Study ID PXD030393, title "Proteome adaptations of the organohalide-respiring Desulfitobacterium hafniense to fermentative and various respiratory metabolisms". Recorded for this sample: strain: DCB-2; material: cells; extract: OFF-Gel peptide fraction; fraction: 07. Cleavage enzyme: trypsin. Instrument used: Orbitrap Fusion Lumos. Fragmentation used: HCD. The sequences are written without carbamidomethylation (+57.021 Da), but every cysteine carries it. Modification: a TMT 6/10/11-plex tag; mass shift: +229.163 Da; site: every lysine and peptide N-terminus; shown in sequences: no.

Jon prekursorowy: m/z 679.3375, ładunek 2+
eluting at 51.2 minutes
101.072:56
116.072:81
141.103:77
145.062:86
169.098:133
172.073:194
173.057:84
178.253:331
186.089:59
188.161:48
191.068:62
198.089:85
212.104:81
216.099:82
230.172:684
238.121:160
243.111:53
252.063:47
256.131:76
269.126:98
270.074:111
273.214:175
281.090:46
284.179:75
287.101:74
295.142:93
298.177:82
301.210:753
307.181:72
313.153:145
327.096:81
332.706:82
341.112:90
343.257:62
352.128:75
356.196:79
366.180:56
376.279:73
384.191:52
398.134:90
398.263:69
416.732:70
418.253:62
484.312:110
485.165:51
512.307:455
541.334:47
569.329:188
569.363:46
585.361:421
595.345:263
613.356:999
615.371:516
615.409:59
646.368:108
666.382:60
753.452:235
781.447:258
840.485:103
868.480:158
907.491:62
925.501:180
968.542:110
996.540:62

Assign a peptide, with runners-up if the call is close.
APNTPASGANGDG (0.99)

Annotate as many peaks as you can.
b4 at 613.356, b1 at 301.210, whole tag at 230.172, b3 at 512.307, a4 at 585.361, b4-H2O at 595.345, b6 at 781.447, a6 at 753.452, b8 at 925.501, a1 at 273.214, int. PAS-H2O at 238.121, b7 at 868.480, int. PNT at 313.153, a9 at 968.542, a3 at 484.312, a7 at 840.485, int. PNT-H2O at 295.142, int. ASG-H2O at 198.089, y2-H2O at 173.057, int. ASG at 216.099, int. PAS at 256.131, int. NGD at 287.101, b2 at 398.263, b8-H2O at 907.491, b9 at 996.540, y2 at 191.068, int. GAN at 243.111, int. NTPA at 384.191

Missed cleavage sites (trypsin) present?
None.